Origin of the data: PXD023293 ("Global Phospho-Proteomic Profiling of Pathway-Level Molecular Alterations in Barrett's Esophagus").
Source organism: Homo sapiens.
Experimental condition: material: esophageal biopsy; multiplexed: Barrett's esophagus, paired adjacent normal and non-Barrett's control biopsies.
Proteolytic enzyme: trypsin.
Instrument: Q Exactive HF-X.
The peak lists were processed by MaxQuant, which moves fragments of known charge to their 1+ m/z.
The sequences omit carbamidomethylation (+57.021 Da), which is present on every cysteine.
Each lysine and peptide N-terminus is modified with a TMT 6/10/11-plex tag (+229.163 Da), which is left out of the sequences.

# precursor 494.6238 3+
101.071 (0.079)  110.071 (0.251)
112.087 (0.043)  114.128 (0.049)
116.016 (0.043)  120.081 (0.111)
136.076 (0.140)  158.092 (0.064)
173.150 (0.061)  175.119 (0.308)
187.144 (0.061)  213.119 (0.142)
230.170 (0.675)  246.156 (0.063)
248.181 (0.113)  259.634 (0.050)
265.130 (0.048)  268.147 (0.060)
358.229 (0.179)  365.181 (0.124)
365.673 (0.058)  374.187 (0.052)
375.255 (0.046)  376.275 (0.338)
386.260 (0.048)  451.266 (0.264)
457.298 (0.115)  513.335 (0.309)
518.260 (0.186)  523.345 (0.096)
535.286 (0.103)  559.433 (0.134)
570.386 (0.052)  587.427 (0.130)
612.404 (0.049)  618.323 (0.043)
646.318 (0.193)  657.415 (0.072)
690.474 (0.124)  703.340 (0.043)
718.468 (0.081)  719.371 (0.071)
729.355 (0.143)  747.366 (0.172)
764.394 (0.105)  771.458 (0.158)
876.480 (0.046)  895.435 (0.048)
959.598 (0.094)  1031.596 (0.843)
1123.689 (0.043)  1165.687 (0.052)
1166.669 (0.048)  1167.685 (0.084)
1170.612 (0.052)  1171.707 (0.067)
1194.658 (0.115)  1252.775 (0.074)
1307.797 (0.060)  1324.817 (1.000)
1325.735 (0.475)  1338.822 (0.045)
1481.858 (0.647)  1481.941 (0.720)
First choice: KMPTDYIR
Reliability: 98%
Modifications: only the fixed ones; Chemical formula: C61[13C]8H114N14[15N]2O17S; Theoretical neutral mass: 1480.8478 Da; Mass error: +1.2 ppm; Share of listed intensity explained: 39%; Species: Homo sapiens; Observed mass: 1480.850 Da
Interpreted peaks: 112.09 -> Imm-R-NH3 | 136.08 -> Imm-Y | 158.09 -> y1-NH3 | 175.12 -> y1 | 230.17 -> intact tag | 374.19 -> y6-NH3²⁺ | 451.27 -> y3 | 559.43 -> a1 | 587.43 -> b1 | 690.47 -> a2 | 718.47 -> b2 | 747.37 -> y6-NH3 | 764.39 -> y6 | 895.44 -> y7 | 1031.60 -> b5 | 1166.67 -> a6 | 1194.66 -> b6 | 1481.86 -> p